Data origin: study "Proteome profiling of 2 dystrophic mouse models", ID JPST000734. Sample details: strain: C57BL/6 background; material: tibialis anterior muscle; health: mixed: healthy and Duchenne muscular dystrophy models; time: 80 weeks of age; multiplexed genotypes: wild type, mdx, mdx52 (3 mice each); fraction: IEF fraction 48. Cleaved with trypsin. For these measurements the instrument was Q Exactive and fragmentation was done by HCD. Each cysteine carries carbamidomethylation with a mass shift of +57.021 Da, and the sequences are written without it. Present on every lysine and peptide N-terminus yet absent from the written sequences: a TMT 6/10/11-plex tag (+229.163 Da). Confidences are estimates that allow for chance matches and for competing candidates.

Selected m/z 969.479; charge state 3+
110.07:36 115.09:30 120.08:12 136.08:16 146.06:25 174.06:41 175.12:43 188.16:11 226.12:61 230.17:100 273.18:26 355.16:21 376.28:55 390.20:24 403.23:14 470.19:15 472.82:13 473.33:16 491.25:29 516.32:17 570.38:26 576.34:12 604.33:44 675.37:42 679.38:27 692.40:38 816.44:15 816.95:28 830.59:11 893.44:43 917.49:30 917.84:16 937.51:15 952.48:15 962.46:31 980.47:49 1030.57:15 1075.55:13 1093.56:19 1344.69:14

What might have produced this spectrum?
CTLAW(diox)SLPQEDGGAEITHYIVER (90%)

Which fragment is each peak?
110.07 imm. H; 136.08 imm. Y; 175.12 y1; 226.12 PQ internal; 230.17 intact tag; 355.16 PQE internal; 390.20 b1; 403.23 y3; 470.19 PQED internal; 491.25 b2; 516.32 y4; 576.34 a3; 604.33 b3; 675.37 b4; 679.38 y5; 816.44 y6; 893.44 b5; 917.49 y7; 952.48 a6; 962.46 b6-H2O; 980.47 b6; 1030.57 y8; 1075.55 b7-H2O; 1093.56 b7; 1344.69 y12

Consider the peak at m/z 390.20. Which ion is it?
The signal at m/z 390.20 is annotated b1: the first residue (C), charge 1+.

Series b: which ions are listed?
b1, b2, b3, b4, b5, b6 and b7.

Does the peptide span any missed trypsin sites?
No.